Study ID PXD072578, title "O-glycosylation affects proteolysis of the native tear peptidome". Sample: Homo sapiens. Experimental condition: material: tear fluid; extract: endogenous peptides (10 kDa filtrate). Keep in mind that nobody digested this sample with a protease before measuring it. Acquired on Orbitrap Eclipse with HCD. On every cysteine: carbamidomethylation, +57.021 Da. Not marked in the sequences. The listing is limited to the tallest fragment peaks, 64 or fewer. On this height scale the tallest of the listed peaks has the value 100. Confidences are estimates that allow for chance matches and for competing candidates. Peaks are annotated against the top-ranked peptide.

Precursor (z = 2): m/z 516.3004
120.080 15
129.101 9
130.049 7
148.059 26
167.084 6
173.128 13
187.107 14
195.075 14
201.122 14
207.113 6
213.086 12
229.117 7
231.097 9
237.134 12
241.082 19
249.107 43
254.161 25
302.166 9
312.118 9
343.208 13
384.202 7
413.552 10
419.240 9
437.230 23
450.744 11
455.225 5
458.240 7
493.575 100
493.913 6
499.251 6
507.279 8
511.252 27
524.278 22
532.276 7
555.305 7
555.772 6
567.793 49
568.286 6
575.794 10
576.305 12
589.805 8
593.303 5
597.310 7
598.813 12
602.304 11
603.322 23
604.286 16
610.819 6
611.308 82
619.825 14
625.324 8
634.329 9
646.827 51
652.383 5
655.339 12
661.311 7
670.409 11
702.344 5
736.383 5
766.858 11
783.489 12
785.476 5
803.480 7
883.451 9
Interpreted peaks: 148.059 (y1), 249.107 (y2), 803.480 (y7), 229.117 (b2), 670.409 (b6), 783.489 (b7), 130.049 (y1-18), 231.097 (y2-18), 785.476 (y7-18), 201.122 (a2)
ID: VEKSILLTE
ID confidence: good, 90%
Mods: none
Molecular formula: C46H82N10O16
Calculated mass: 1030.5910 Da
Error: -4.6 ppm
Share of listed intensity explained: 15%
Backbone bonds with an ion: 4 of 8
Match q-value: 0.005
Protein: Extracellular glycoprotein lacritin (LACRT, Q9GZZ8)
Neutral mass: 1030.586 Da
Stretches of unproven order: V1-E2, K3-L6